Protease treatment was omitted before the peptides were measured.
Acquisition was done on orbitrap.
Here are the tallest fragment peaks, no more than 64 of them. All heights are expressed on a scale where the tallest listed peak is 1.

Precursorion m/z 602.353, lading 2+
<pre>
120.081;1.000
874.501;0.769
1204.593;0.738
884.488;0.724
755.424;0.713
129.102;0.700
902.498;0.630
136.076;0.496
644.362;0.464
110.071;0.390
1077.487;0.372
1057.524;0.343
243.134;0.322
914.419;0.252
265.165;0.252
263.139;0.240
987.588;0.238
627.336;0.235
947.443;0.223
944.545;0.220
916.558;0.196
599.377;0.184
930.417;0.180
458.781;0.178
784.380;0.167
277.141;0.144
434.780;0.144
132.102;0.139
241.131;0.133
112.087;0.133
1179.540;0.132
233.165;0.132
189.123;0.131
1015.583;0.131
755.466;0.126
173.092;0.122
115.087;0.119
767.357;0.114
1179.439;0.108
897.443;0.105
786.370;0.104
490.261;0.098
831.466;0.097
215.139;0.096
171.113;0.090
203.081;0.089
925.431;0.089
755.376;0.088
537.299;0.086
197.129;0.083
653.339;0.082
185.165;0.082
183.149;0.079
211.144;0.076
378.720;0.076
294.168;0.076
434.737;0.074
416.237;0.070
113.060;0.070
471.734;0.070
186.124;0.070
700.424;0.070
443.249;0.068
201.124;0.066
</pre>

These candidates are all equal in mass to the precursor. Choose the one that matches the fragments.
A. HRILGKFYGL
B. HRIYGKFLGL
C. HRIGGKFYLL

Choose B, HRIYGKFLGL.

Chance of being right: 99%
Annotation:
Imm-H	110.071
Imm-R-NH3	112.087
Imm-F	120.081
y1	132.102
Imm-Y	136.076
y2-H2O	171.113
y2	189.123
b2-NH3	277.141
b2	294.168
b5	627.336
b6	755.424
a7	874.501
b7-H2O	884.488
b7	902.498
a8	987.588
b8	1015.583